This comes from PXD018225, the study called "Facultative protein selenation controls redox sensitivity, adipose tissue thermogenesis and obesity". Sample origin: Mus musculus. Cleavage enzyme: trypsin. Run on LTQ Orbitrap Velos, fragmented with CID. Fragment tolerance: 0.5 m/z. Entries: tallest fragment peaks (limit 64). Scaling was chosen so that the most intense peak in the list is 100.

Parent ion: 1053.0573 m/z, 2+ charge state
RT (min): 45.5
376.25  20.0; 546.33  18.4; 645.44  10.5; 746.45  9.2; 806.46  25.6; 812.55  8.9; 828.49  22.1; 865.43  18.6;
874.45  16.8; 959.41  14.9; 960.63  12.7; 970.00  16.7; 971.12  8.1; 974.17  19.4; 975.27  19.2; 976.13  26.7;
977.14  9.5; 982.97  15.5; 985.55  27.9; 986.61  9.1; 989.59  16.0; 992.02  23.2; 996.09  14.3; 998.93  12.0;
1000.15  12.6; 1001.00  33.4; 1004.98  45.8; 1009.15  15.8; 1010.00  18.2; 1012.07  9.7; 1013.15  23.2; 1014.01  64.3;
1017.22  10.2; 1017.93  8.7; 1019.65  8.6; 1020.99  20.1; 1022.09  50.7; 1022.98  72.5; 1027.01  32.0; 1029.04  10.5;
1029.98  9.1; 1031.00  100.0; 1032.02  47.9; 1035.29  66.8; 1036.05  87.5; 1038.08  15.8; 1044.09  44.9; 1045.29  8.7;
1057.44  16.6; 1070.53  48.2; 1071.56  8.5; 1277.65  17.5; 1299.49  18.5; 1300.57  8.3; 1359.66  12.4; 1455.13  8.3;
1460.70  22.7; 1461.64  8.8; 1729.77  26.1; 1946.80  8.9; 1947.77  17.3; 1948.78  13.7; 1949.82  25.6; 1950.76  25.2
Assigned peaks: 376.25 is y1 +K(tmt); 806.46 is y5; 1070.53 is y7 +LE(na); 1359.66 is y10 +SSD; 1460.70 is y11 +T; 546.33 is b3 +(tmt)-TSQ; 645.44 is b4 +V; 746.45 is b5 +T; 1035.29 is b8 +SSD; 1299.49 is b10 +LE(na); 1729.77 is b14; 1044.09 is precursor-18^2+; 1071.56 is y7 isotope; 1300.57 is b10 isotope; 1461.64 is y11 isotope
Candidate peptides:
  (tmt)-TSQVTSSDLESTLEK(tmt) plus a sodium ion in place of a proton (+21.982 Da), site not determined [40%]